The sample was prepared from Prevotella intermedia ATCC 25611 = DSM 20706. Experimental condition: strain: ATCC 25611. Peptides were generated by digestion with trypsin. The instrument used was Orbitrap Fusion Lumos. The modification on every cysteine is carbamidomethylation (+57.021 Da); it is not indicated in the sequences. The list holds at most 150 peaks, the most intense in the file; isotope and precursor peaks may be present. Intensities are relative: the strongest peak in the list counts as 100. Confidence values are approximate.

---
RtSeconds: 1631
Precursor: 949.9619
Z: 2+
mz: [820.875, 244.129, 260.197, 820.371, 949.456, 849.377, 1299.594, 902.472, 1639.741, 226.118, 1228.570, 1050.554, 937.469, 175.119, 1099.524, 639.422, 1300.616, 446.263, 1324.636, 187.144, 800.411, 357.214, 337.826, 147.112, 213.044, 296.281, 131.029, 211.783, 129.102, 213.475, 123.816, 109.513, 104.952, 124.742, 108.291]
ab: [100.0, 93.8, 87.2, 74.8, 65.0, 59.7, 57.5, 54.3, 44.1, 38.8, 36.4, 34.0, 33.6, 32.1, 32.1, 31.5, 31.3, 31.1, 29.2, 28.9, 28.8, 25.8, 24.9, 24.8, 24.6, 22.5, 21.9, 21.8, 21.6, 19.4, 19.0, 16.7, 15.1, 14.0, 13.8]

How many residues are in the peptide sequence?
Length: 17 residues.

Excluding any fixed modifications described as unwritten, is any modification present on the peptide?
Negative.

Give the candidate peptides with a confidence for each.
AATIDKAEHICNEADLK (secure)

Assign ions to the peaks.
y1-18 (129.10), y1 (147.11), b3-18 (226.12), b3 (244.13), y2 (260.20), b4 (357.21), y4 (446.26), b8 (800.41), b15^2+ (820.37), b15^2+ M+1 (820.88), y7 (849.38), b9 (937.47), b10 (1050.55), y9 (1099.52), y10 (1228.57), y11 (1299.59), b12 (1324.64), b15 (1639.74)

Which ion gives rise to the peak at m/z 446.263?
At m/z 446.263: y4, corresponding to the last 4 residues (ADLK), charge 1+.

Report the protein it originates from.
DNA/RNA non-specific endonuclease (CUB97_11215, A0A2M8M3Y5), residues 255 to 271 (other genes whose proteins hold it: 3).